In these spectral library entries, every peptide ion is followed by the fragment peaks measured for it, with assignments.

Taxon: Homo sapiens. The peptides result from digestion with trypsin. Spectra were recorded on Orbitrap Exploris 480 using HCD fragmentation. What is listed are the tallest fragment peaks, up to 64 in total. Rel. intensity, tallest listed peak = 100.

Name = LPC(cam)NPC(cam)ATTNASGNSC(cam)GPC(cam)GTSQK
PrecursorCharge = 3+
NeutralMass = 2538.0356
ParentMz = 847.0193
idx	Product m/z	Abundance [%]	ion
1	110.071	8.9
2	122.854	8.0
3	130.086	17.3	y1-NH3
4	133.043	12.6	C(cam) immonium
5	147.113	25.9	y1
6	159.077	9.5	internal AS
7	175.120	14.1
8	185.166	9.9
9	186.088	10.3	internal NA
10	214.084	7.5
11	216.097	12.4	internal TN
12	258.091	20.9	internal PC(cam)
13	259.104	10.0	internal SGN
14	275.082	8.8	internal C(cam)N
15	349.383	7.4
16	358.156	7.7
17	361.671	12.5
18	362.203	31.5	y3
19	371.175	14.1	b3
20	372.133	11.9	internal PC(cam)N
21	389.180	22.9	y7++
22	394.208	8.0
23	485.218	33.4	b4
24	490.208	13.9
25	499.219	20.6
26	520.270	26.8	y5
27	544.214	10.3
28	556.241	8.7
29	600.760	36.4
30	636.280	9.1
31	655.268	10.6
32	680.309	9.6	y6
33	700.255	8.3	internal PC(cam)NPC(cam)A
34	707.650	8.0
35	732.670	10.4
36	742.305	15.9	b6
37	759.334	8.4	y7-H2O
38	777.360	44.0	y7
39	786.310	10.5
40	796.324	8.7	b7-NH3
41	813.339	41.5	b7
42	829.413	12.2
43	830.363	13.7
44	834.376	100.0	y8
45	896.378	18.6	b8-H2O
46	914.377	16.9	b8
47	976.392	10.4	y9-H2O
48	994.401	52.3	y9
49	1015.425	14.1	b9
50	1017.466	13.9
51	1081.437	35.1	y10
52	1098.481	8.5
53	1129.488	16.2	b10
54	1178.476	10.8	y11-NH3
55	1195.488	13.6	y11
56	1200.523	14.0	b11
57	1235.495	14.3	y12-NH3
58	1252.497	33.4	y12
59	1253.520	14.2
60	1339.544	26.1	y13
61	1340.524	10.2
Probability: 98%

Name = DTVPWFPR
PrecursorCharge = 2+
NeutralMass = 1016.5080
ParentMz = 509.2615
idx	Product m/z	Abundance [%]	ion
1	110.071	16.7
2	114.128	11.0
3	120.081	22.6	F immonium
4	125.071	7.1
5	129.103	13.3
6	130.065	5.6
7	130.086	9.3
8	133.062	4.2
9	136.076	10.5
10	144.066	6.6
11	147.113	16.3
12	156.077	20.1
13	159.091	16.9	W immonium
14	171.149	9.2
15	173.129	6.0	internal TV-CO
16	175.119	11.6	y1
17	182.081	4.0
18	186.087	4.2
19	187.145	4.6
20	189.086	10.6	a2
21	199.071	21.7	b2-H2O
22	201.124	6.0	internal TV
23	216.098	4.4
24	217.081	17.4	b2
25	218.150	8.4
26	225.099	3.9
27	227.114	6.2
28	228.135	5.2
29	255.145	10.8	y2-NH3
30	256.144	9.7	internal PW-CO
31	270.145	4.2
32	272.172	11.1	y2
33	284.138	12.2	internal PW
34	289.188	6.1
35	290.148	4.9
36	298.141	13.0	b3-H2O
37	336.131	5.3
38	351.689	31.9	y5++
39	385.184	6.7
40	386.200	4.3
41	401.216	5.2
42	402.214	5.4	y3-NH3
43	403.231	16.7
44	404.201	10.2
45	419.240	20.4	y3
46	431.208	4.5	internal PWF
47	465.740	4.9
48	483.199	4.2
49	484.257	8.5	internal TVPW
50	491.248	4.2
51	500.256	4.3	parent-H2O++
52	516.316	9.4
53	575.256	5.5
54	605.316	25.1	y4
55	606.327	5.0
56	663.384	7.2
57	685.346	5.1	y5-NH3
58	702.372	100.0	y5
59	774.419	7.6
60	801.441	5.4	y6
61	803.349	4.4
62	804.367	18.2
63	807.397	5.8
64	902.477	4.3
Probability: 99%

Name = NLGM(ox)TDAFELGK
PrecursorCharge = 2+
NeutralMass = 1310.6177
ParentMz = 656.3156
idx	Product m/z	Abundance [%]	ion
1	110.071	14.8
2	120.081	27.8	F immonium
3	124.039	6.6
4	129.066	6.2
5	129.102	20.7	y1-H2O
6	130.086	5.8	y1-NH3
7	133.061	11.9
8	136.075	22.6
9	141.066	14.5
10	141.102	8.0
11	143.118	5.7
12	147.113	16.9	y1
13	155.118	17.7
14	159.076	14.9
15	159.092	6.9
16	171.113	5.2
17	173.129	8.2
18	175.119	21.5
19	183.113	25.7
20	185.165	5.7
21	186.124	7.1	y2-H2O
22	187.070	10.2
23	187.107	5.8	y2-NH3
24	200.139	100.0	a2
25	201.122	5.3
26	204.134	24.6	y2
27	205.065	5.4
28	211.109	8.1	b2-NH3
29	219.115	31.1
30	226.119	7.0
31	226.155	6.1
32	228.133	28.0	b2
33	235.116	6.7
34	244.164	19.7
35	247.112	10.6
36	254.150	5.7
37	279.136	5.4
38	285.156	12.6	b3
39	317.218	15.3	y3
40	318.227	5.3
41	321.177	5.9
42	330.152	5.2
43	348.153	5.7	internal AFE
44	428.245	5.2	y4-H2O
45	446.265	9.6	y4
46	511.252	5.2
47	593.326	12.1	y5
48	638.294	5.3
49	658.313	8.4
50	664.364	10.9	y6
51	736.359	11.9
52	751.344	5.7
53	779.381	7.0	y7
54	780.402	5.3
55	794.865	9.7
56	865.409	14.7
57	880.439	17.3	y8
58	963.468	5.6
59	964.466	12.0
60	1020.501	17.0	y10-CH4SO
61	1021.507	20.4	y10-CH4SO 13C
62	1065.509	20.1
63	1084.502	18.9	y10
64	1085.488	18.0
Probability: 99%

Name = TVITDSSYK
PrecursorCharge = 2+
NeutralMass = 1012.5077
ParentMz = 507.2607
idx	Product m/z	Abundance [%]	ion
1	110.071	22.5
2	120.081	23.5
3	128.107	6.4
4	129.102	29.5	y1-H2O
5	130.086	9.3	y1-NH3
6	131.118	10.2
7	133.061	4.9
8	136.076	22.3	Y immonium
9	141.066	5.0
10	143.118	5.2
11	147.113	19.5	y1
12	155.118	4.2
13	156.078	4.7
14	157.134	10.8
15	158.092	9.2
16	159.077	4.5
17	168.078	4.9
18	173.128	100.0	a2
19	175.119	22.8
20	179.049	20.1
21	185.131	4.1
22	185.164	5.8
23	186.088	10.2
24	200.140	4.4
25	201.123	23.9	b2
26	209.129	5.0
27	210.027	4.7
28	230.083	4.3
29	234.145	11.4
30	242.150	7.1
31	254.150	5.9
32	263.106	5.4
33	266.080	5.4
34	280.165	6.0
35	288.203	18.6
36	309.121	9.6
37	310.175	4.2	y2
38	324.128	7.8
39	345.177	4.4
40	354.143	9.5
41	410.716	4.6
42	426.248	4.1
43	437.216	4.4
44	439.231	5.5
45	484.244	15.2	y4
46	498.764	39.7
47	531.285	24.5
48	534.265	6.7
49	542.267	4.5
50	551.307	4.6
51	599.269	9.7	y5
52	644.373	13.7
53	654.359	5.8
54	700.318	25.0	y6
55	707.371	10.5
56	709.331	5.9
57	741.376	4.4
58	758.417	10.5
59	769.384	5.0
60	771.377	6.6
61	813.400	38.9	y7
62	820.424	4.9
63	829.457	8.3
64	886.479	8.8
Probability: 99%

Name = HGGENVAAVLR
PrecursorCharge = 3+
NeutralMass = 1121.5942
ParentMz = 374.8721
idx	Product m/z	Abundance [%]	ion
1	110.071	27.6	H immonium
2	112.087	6.5	R-NH3 immonium
3	115.087	14.9
4	120.081	30.5
5	129.102	26.8
6	130.087	15.3
7	133.061	9.4
8	136.076	18.7
9	141.103	7.4
10	143.119	14.0	internal VA-CO
11	144.082	16.9
12	147.113	22.0
13	155.082	7.9
14	158.093	9.1	y1-NH3
15	171.114	7.7	internal VA
16	173.129	6.1
17	175.119	43.7	y1
18	185.165	10.1
19	187.145	4.6
20	195.087	18.7	b2
21	195.108	4.6
22	197.129	5.2
23	199.180	5.5
24	201.125	5.8
25	219.114	7.0
26	234.099	6.2	b3-H2O
27	240.229	4.9
28	244.166	13.6
29	252.109	8.8	b3
30	266.119	11.5
31	271.177	24.2	y2-NH3
32	275.126	11.9
33	284.196	4.5	internal AVL
34	285.549	5.3
35	287.007	10.5
36	288.203	23.3	y2
37	289.006	11.5
38	322.187	5.0
39	357.068	17.5
40	358.129	4.5
41	359.066	23.2
42	366.216	11.8
43	377.176	6.9
44	381.151	22.8	b4
45	387.270	28.2	y3
46	409.222	11.7
47	434.246	4.8
48	441.287	6.1	y4-NH3
49	458.309	81.0	y4
50	467.201	10.1	a5
51	478.171	7.6	b5-NH3
52	488.263	7.5
53	495.195	100.0	b5
54	495.281	9.1
55	506.276	6.0
56	529.346	68.7	y5
57	537.282	7.3
58	548.272	7.0
59	566.270	12.0	a6
60	594.262	30.4	b6
61	634.361	6.5
62	651.359	4.7
63	652.377	14.3
64	785.993	4.6
Probability: 99%

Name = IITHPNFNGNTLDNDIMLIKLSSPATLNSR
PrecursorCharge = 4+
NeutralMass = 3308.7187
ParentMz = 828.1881
idx	Product m/z	Abundance [%]	ion
1	110.071	18.3	H immonium
2	129.102	36.1
3	187.144	12.0
4	199.181	46.7	a2
5	227.175	17.2	b2
6	239.114	10.7	internal TH
7	242.187	12.4	internal IK
8	245.131	11.8	internal IM
9	345.104	12.3	internal DND
10	358.216	11.3	internal IML
11	376.196	9.6	y3
12	379.711	19.1	y7++
13	458.186	24.4	internal LDND
14	465.282	19.8	b4
15	489.276	9.9	y4
16	554.785	11.4	b10++
17	582.805	10.7
18	587.324	15.8	y11++
19	587.815	16.3
20	588.289	13.7
21	589.226	9.7
22	590.329	13.7	y5
23	596.296	24.0	b11-H2O++
24	605.303	17.1	b11++
25	605.806	18.5	b11++ 13C
26	630.334	9.0
27	630.828	9.2
28	639.340	19.2
29	661.359	12.4	y6
30	676.374	11.5	b6
31	700.417	10.8	y13++
32	702.316	13.2
33	758.415	66.1	y7
34	765.938	25.5	y14++
35	766.435	26.2	y14++ 13C
36	815.395	11.1
37	816.382	9.1
38	816.874	10.1
39	822.480	16.5	y15++
40	823.455	19.2	b7
41	824.442	9.0
42	824.891	11.0	b15-H2O++
43	825.387	13.5	b15-NH3++
44	833.896	9.2	b15++
45	845.451	34.4	y8
46	880.505	9.3
47	882.416	9.1
48	932.476	100.0	y9
49	937.014	20.2	y17++
50	937.500	41.9	b8
51	958.006	12.7
52	986.024	9.2	y18-NH3++
53	994.521	74.9	b9
54	1045.563	70.6	y10
55	1051.071	16.4	y19++
56	1051.559	35.2
57	1102.086	10.0
58	1108.544	32.6	b10
59	1109.563	16.9
60	1173.664	62.2	y11
61	1191.594	17.9	b11-H2O
62	1209.612	18.4	b11
63	1286.750	26.9	y12
64	1399.826	13.9	y13
Probability: 99%